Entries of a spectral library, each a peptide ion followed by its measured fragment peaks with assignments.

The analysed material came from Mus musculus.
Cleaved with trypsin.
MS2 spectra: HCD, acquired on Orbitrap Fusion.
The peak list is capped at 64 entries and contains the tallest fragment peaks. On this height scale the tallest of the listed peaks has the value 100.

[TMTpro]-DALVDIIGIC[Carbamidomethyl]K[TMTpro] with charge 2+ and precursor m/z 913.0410
120.081 7
169.097 8
169.134 9
173.501 100
227.103 20
230.171 15
233.181 9
305.216 15 cleaved tag
316.166 8
326.172 10
348.258 7
371.216 28
376.253 16
388.289 6
413.760 7
420.244 25 b1
427.760 14
430.209 9
442.276 6
451.323 28 y1
463.279 9
477.055 8
477.099 8
477.144 7
477.177 7
491.283 18 b2
523.321 8
548.809 17
576.373 7 a3
604.365 29 b3
605.396 16
611.353 29 y2
622.387 9
624.369 6
652.365 36
661.855 11
693.430 6
703.434 24 b4
724.440 7 y3
739.431 6
741.428 11
748.422 8
771.438 17
781.460 39 y4
799.435 43
818.460 65 b5
854.508 9
861.499 6
884.523 7
894.543 20 y5
925.547 6
931.546 25 b6
1007.631 11 y6
1031.560 7
1044.625 12 b7
1096.609 11
1101.653 20 b8
1122.659 10 y7
1146.590 10
1221.722 8 y8
1405.846 6 y10
1663.943 8
1664.950 11
1669.961 12
Probability correct: 0.99

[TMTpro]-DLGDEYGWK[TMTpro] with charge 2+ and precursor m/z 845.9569
110.072 5
125.218 4
136.076 6 Imm-Y
155.612 4
159.120 5
173.129 5
173.491 5
173.499 100
175.119 7
183.314 5
185.093 6
200.835 6
207.515 6
230.171 26
232.177 8
233.180 11
233.357 5
247.107 5
272.126 6
303.131 7
305.216 24 cleaved tag
394.316 6
420.243 29 b1
433.275 16
451.322 73 y1
476.586 8
476.643 9
476.681 10
476.717 10
533.329 7 b2
534.327 7
546.301 7
564.408 15
580.364 8
611.979 6
665.362 13
694.423 21 y3
705.378 25 b4
727.433 16
736.400 11
737.376 7
743.224 6
777.257 6
826.500 12
834.420 17 b5
857.485 11 y4
865.445 26
954.557 8
964.512 31
986.529 11 y5
997.482 18 b6
999.480 19
1026.585 11
1054.504 18 b7
1111.571 8
1127.538 10
1158.575 14 y7
1240.601 16
1258.682 7
1271.665 11 y8
1528.796 17
1529.780 41
1533.793 28
1535.790 30
Probability correct: 0.90

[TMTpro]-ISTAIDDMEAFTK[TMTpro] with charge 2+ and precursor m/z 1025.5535
106.043 7
107.350 4
115.491 6
120.081 5 Imm-F
122.795 5
135.587 7
136.554 6
144.541 7
156.282 7
171.666 7
173.501 100
179.577 6
187.469 7
190.114 7
218.171 8
230.171 21
275.086 7
305.216 26 cleaved tag
320.733 9
334.281 8
390.305 13 a1
418.301 35 b1
430.943 10
451.323 28 y1
477.607 16
477.651 16
552.369 14 y2
677.418 9 b4
699.440 10 y3
790.508 9 b5
905.527 10 b6
1020.554 13 b7
1849.011 12
Probability correct: 0.99

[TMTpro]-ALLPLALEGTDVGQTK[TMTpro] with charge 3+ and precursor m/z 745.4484
120.081 4
157.134 3 internal LA-28
173.501 46
183.149 4 internal LP-28
185.128 7 internal LA
211.144 7 internal LP
216.097 3
230.170 3
232.177 3
243.134 10 internal LE
282.182 14 internal PLA
300.156 5 internal LEG
301.714 6
305.215 3 cleaved tag
350.241 60
351.710 3
367.128 3
376.253 14 b1
385.135 5
388.288 4
392.786 7
395.267 4 internal LPLA
403.147 5 internal EGTD
406.783 24
422.558 3
442.302 36
447.746 3
451.322 35 y1
451.536 3
476.834 3
476.885 4
476.929 4
489.338 28 b2
498.845 8
524.306 3 internal PLALE
552.369 27 y2
566.841 3
574.428 5 a3
581.861 3
601.421 5
602.422 100 b3
618.184 3
663.402 4 y3-17
680.429 11 y3
703.358 3
719.438 4 y4-18
720.423 5 y4-17
721.366 4
737.450 50 y4
777.359 4
789.534 3
812.559 27 b5
820.433 6
836.518 12 y5
852.184 3
852.299 3
883.595 38 b6
917.490 4
951.547 4 y6
996.681 9 b7
1079.567 4
1109.616 5 y8
1125.734 5
1848.969 3
Probability correct: 0.99